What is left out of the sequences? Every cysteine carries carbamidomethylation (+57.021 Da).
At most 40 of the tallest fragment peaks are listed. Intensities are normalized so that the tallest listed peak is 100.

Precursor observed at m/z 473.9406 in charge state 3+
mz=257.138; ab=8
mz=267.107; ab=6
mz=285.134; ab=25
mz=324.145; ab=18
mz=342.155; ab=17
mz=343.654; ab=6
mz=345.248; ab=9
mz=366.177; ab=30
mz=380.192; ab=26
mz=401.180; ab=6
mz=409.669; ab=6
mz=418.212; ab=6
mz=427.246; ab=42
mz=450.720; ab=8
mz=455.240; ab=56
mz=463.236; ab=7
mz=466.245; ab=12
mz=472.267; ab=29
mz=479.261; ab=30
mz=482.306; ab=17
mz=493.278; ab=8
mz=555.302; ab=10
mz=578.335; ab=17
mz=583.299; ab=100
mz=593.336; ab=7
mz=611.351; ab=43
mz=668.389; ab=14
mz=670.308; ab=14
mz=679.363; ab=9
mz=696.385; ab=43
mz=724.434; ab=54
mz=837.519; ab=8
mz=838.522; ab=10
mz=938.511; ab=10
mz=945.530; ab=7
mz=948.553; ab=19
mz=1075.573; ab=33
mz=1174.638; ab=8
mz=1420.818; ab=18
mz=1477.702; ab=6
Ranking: {"HFGLQILEHVVK": "99%"}
Modifications: none
Formula: C67H106N18O16
Monoisotopic mass: 1418.8034 Da
Intensity explained: 81%
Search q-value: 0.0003
Protein: Exportin-5 (XPO5, Q9HAV4)
Protein's organism: Homo sapiens
Residues whose order the peaks leave open: H1-F2, V11-K12
Peak identities: a2 (257.14), internal EH (267.11), b2 (285.13), b3-H2O (324.15), b3 (342.16), y3 (345.25), internal EHV (366.18), internal LEH (380.19), a4 (427.25), b4 (455.24), internal LEHV (479.26), y4 (482.31), internal ILEH (493.28), a5 (555.30), b5 (583.30), y5-H2O (593.34), y5 (611.35), a6 (668.39), b6-NH3 (679.36), b6 (696.39), y6 (724.43), y7 (837.52), b8 (938.51), y8-NH3 (948.55), b9 (1075.57), b10 (1174.64)

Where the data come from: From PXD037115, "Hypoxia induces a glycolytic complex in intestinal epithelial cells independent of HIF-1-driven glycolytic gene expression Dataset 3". Organism of origin: Homo sapiens. Conditions of this sample: strain: Caco-2; material: cells. Enzyme used for proteolysis: trypsin. The instrument was Q Exactive. The peak lists were processed by MaxQuant, which moves fragments of known charge to their 1+ m/z.